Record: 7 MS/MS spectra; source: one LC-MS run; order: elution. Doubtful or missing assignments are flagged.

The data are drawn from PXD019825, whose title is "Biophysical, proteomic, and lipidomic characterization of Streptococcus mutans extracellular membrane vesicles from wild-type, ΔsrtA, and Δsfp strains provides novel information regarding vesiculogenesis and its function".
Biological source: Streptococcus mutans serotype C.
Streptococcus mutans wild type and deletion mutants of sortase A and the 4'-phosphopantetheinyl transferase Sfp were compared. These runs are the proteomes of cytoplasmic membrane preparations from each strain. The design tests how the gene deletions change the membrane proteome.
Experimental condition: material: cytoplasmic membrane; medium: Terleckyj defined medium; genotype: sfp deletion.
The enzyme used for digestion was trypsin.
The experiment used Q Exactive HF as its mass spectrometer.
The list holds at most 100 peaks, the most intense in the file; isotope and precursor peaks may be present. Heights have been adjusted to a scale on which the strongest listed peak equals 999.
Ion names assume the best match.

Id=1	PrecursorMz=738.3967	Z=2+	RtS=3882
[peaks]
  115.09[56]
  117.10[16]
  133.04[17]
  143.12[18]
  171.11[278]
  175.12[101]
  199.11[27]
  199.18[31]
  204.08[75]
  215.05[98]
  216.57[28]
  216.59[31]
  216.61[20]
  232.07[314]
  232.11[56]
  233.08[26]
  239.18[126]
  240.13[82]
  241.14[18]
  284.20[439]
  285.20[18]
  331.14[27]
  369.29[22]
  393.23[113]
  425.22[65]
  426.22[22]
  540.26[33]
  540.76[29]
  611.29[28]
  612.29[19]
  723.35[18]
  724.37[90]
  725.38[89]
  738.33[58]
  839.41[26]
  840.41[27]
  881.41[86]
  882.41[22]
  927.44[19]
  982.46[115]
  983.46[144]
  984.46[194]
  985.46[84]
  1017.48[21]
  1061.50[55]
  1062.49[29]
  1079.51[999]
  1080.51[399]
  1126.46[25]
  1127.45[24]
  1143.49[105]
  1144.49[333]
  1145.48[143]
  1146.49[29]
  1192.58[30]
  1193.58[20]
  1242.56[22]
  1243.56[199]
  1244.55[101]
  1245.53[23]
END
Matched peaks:
  175.12 y1
  393.23 y3
  723.35 y6
  881.41 y8
  982.46 y9
  1079.51 y10
  540.26 y10(2+)
  1192.58 y11
  171.11 b2
  284.20 b3
  1061.50 y10-18
  1062.49 y10-17
  143.12 a2
  199.11 PT internal
  285.20 b3 isotope
  540.76 y10(2+) isotope
  882.41 y8 isotope
  1080.51 y10 isotope
  1193.58 y11 isotope
Peptide call: VAIIPTGTTNDFAR, probability 99%
Elemental formula: C65H106N18O21
Monoisotopic mass: 1474.7780 Da
Source protein: Diacylglycerol kinase (IGS65_001005, A0AAX1K3L6)
Neutral mass: 1474.779 Da
Probably mixed in: AC(+57.02)VC(+57.02)GSDLWSYR/2 at m/z 737.31, with b2 232.07, b3 331.14, y3 425.22, y4 611.29, y5 724.37, y6 839.41, y8 983.46, y9 1143.49, y10 1242.56

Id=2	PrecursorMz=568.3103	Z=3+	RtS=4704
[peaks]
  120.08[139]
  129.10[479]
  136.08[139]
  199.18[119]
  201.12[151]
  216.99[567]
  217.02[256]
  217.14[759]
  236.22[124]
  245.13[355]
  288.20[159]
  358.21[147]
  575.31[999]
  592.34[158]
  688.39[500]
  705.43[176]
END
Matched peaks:
  288.20 y2
  575.31 y5
  688.39 y6
  245.13 b2
  358.21 b3
  217.14 a2
Peptide call: MILITGSNGQLGTELR, probability 90%
Elemental formula: C72H127N21O24S
Monoisotopic mass: 1701.9084 Da
Neutral mass: 1701.909 Da

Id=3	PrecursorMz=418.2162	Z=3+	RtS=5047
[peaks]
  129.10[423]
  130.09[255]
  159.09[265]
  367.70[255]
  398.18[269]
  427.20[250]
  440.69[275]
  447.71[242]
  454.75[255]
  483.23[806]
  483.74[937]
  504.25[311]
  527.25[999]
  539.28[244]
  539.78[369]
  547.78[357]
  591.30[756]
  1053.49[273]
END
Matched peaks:
  367.70 y6(2+)
  447.71 b7(2+)
  483.23 b8(2+)
  539.78 b9(2+)
Peptide call: FNKELDM(+15.99)ALR, probability 90%
Elemental formula: C54H89N15O17S
Monoisotopic mass: 1251.6282 Da
Source protein: SseB family protein (IGS65_008415, A0AAX1K266)
Neutral mass: 1251.627 Da

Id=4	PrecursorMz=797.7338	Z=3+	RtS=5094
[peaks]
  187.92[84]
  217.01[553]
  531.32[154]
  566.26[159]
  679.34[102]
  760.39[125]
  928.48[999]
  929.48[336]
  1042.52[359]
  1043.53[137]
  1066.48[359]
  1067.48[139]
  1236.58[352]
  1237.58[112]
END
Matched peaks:
  531.32 y5
  760.39 y7
  928.48 y9
  1042.52 y10
  566.26 b5
  679.34 b6
  1066.48 b10
  1236.58 b12
  929.48 y9 isotope
  1043.53 y10 isotope
  1067.48 b10 isotope
  1237.58 b12 isotope
Peptide call: DIEHAINASDIGINPANDGSVIR, probability 90%
Elemental formula: C100H163N31O37
Monoisotopic mass: 2390.1826 Da
Source protein: Ribosome-recycling factor (frr, Q8DSY2)
Neutral mass: 2390.180 Da

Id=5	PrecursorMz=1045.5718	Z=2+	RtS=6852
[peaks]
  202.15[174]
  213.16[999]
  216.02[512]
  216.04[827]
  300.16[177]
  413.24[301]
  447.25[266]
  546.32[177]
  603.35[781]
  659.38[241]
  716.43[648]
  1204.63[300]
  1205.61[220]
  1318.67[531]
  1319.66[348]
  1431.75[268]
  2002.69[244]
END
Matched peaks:
  447.25 y4
  546.32 y5
  603.35 y6
  716.43 y7
  1204.63 y12
  1318.67 y13
  1431.75 y14
  213.16 b2
  300.16 VAE internal
  413.24 LVAE internal
Peptide call: VLVAEFINGSMNVIGVSNVK, probability 90%
Elemental formula: C93H156N24O28S
Monoisotopic mass: 2089.1242 Da
Source protein: Cell division protein FtsA (ftsA, A0AAX1JZP4)
Neutral mass: 2089.129 Da

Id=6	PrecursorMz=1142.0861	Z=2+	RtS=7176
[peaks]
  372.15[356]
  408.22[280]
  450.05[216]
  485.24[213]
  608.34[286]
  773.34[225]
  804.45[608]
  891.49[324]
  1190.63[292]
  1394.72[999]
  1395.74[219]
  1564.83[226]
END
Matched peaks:
  408.22 y3
  608.34 y5
  891.49 y8
  1190.63 y11
  1394.72 y13
  1564.83 y15
  372.15 b4
  485.24 b5
  773.34 b8-17
Peptide call: NEGALYAAVGFGELSPVTVFNK, probability 90%
Elemental formula: C105H159N25O32
Monoisotopic mass: 2282.1583 Da
Source protein: GTP diphosphokinase (IGS65_007020, A0AAX1K114)
Neutral mass: 2282.158 Da

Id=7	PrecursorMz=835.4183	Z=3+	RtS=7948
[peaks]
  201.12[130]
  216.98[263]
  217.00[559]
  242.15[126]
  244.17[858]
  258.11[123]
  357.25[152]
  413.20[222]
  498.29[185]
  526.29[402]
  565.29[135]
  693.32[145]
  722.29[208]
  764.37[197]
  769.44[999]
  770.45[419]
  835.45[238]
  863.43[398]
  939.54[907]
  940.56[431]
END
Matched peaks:
  244.17 y2
  357.25 y3
  769.44 y7
  939.54 y9
  722.29 b7
  201.12 SL internal
  242.15 LQ internal
  258.11 QE internal
  413.20 LPDS internal
  526.29 PDSII internal
  770.45 y7 isotope
Peptide call: GMESLGM(+15.99)IC(+57.02)SLQELGLPDSIIPK, probability 30% / GM(+15.99)ESLGMIC(+57.02)SLQELGLPDSIIPK, probability 30% / something unlisted, probability 40%
Same sequence; the site is what is uncertain.
Neutral mass: 2503.233 Da